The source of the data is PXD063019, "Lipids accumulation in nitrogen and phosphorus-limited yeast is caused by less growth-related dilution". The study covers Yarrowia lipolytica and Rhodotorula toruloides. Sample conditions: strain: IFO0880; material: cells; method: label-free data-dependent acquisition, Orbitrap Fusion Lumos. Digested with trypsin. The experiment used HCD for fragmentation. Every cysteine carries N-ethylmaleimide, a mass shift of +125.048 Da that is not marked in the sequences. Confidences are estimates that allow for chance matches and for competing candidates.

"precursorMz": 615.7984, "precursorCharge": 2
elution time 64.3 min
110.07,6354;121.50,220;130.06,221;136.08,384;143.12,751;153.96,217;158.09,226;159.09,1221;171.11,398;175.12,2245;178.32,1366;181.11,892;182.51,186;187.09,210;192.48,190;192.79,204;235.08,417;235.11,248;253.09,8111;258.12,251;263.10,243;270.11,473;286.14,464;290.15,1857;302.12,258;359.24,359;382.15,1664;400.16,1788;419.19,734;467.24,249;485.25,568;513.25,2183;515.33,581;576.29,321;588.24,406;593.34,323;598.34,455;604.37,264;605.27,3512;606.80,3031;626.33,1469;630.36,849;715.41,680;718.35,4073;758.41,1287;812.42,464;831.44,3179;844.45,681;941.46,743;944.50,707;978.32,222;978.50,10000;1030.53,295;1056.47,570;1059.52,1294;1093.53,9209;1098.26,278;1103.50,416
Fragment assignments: 110.07 [imm H] | 158.09 [y1-NH3] | 159.09 [imm W] | 175.12 [y1] | 235.08 [b2-H2O] | 235.11 [DF-CO internal] | 253.09 [b2] | 263.10 [DF internal] | 290.15 [y2] | 382.15 [b3-H2O] | 400.16 [b3] | 419.19 [y3] | 485.25 [a4] | 513.25 [b4] | 588.24 [y4-NH3] | 598.34 [a5] | 605.27 [y4] | 606.80 [precursor-H2O^2] | 626.33 [b5] | 718.35 [y5] | 831.44 [y6] | 941.46 [b7] | 978.50 [y7] | 1056.47 [b8] | 1093.53 [y8]
Proposed peptide: HDFLIWEDR
Posterior probability: 99%
Elemental formula: C57H79N15O16
Calculated mass: 1229.5829 Da
Bond coverage: 8 of 8
Order taken from the database: none